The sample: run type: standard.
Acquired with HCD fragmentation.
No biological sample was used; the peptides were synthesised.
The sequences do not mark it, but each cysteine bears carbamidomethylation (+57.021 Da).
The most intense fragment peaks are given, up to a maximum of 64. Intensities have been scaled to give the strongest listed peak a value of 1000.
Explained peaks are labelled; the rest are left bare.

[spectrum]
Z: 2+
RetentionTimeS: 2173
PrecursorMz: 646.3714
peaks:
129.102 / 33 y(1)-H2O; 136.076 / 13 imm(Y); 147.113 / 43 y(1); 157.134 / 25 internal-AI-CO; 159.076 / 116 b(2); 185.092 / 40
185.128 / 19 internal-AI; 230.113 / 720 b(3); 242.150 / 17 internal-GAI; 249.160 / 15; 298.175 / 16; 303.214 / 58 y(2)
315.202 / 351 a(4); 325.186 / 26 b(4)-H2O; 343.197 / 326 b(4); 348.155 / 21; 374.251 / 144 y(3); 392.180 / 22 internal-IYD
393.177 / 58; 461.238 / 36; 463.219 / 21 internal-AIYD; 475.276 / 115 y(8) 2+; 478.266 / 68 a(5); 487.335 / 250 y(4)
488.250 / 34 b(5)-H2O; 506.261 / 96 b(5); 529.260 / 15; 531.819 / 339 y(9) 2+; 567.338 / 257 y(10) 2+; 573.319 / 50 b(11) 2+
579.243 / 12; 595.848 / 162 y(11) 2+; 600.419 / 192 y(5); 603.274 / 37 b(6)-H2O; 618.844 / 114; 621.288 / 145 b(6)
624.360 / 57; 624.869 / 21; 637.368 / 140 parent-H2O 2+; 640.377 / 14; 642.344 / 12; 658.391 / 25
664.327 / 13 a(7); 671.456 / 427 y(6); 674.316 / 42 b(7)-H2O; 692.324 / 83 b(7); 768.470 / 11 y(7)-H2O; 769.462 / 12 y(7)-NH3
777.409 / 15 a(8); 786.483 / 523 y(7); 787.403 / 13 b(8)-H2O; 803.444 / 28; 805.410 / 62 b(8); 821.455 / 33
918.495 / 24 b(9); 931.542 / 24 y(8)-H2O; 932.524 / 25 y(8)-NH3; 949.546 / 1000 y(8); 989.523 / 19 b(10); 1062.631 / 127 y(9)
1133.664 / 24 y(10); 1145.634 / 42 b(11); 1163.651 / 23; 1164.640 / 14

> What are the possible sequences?
TGAIYDAILARK
Reliability: 0.99